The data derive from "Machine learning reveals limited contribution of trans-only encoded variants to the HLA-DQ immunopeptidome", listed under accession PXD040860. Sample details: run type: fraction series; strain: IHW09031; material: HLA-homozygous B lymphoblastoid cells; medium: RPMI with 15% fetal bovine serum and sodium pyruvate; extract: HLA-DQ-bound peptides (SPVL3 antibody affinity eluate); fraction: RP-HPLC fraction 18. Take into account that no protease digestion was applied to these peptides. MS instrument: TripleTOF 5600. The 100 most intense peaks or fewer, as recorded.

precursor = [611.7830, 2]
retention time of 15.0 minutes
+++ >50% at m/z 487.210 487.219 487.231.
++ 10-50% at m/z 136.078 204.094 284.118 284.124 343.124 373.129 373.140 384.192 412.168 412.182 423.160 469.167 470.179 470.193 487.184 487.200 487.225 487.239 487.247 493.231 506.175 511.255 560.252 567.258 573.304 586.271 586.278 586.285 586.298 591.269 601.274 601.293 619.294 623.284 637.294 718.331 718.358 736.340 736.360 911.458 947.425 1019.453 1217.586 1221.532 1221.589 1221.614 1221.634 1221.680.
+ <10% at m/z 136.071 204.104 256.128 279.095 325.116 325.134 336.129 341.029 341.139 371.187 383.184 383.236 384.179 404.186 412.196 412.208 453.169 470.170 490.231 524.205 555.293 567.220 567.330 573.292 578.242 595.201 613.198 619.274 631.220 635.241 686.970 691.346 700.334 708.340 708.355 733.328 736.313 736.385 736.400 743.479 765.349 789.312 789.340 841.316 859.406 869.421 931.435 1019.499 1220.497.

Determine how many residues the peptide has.
Residues: 12.

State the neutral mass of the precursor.
A neutral mass of 1221.551 Da follows from (m/z − 1.00728) × 2.

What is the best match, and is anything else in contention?
YDGSTIVPGEQG
How sure: high
Alternatives: none close

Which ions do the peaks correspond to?
136.078 [imm(Y)] | 204.094 [y(2)] | 279.095 [b(2)] | 336.129 [b(3)] | 373.140 [y(4)-NH3] | 423.160 [b(4)] | 470.193 [y(5)-NH3] | 487.219 [y(5)] | 506.175 [b(5)-H2O] | 524.205 [b(5)] | 586.285 [y(6)] | 619.274 [b(6)-H2O] | 637.294 [b(6)] | 708.355 [a(7)] | 718.331 [b(7)-H2O] | 736.360 [b(7)] | 869.421 [y(9)-H2O] | 1019.453 [b(10)]

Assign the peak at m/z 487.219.
The signal at m/z 487.219 corresponds to y(5), namely the last 5 residues (PGEQG), charge 1+.

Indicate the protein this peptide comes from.
Coactosin-like protein (COTL1, Q14019), residues 31 to 42.

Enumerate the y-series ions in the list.
y2, y5 and y6.